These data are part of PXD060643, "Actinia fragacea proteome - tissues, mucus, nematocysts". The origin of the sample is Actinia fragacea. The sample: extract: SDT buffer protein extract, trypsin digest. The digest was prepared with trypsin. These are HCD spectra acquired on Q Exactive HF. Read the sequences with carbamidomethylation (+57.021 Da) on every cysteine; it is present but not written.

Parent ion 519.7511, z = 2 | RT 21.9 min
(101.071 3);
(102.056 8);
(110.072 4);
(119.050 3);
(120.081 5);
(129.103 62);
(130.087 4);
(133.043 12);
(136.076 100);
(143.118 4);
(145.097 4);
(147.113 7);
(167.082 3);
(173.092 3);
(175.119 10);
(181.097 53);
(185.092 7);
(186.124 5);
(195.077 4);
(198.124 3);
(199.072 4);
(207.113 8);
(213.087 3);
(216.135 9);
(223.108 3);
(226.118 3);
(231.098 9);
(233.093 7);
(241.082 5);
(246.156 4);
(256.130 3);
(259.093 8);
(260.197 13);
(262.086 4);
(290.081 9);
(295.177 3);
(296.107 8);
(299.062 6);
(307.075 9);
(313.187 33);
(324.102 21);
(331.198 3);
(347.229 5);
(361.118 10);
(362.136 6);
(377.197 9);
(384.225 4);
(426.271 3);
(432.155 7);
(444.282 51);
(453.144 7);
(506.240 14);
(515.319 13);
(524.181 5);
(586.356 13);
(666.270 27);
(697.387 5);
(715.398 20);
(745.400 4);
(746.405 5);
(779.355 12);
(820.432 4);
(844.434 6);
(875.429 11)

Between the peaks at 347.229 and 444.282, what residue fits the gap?
Gap: 97.053 | Match: proline (P) | Residue mass: 97.053

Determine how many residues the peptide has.
9 residues long.

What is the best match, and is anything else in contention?
YCEAAPSKL
Estimated probability: 99%

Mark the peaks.
mz,ion
102.056,imm. E
133.043,imm. C(cam)
136.076,imm. Y
256.130,internal-APS
260.197,y2
295.177,internal-PSK-H2O
296.107,a2
313.187,internal-PSK
324.102,b2
347.229,y3
361.118,internal-CEA
384.225,internal-APSK
426.271,y4-H2O
432.155,internal-CEAA
444.282,y4
453.144,b3
515.319,y5
524.181,b4
586.356,y6
697.387,y7-H2O
715.398,y7
875.429,y8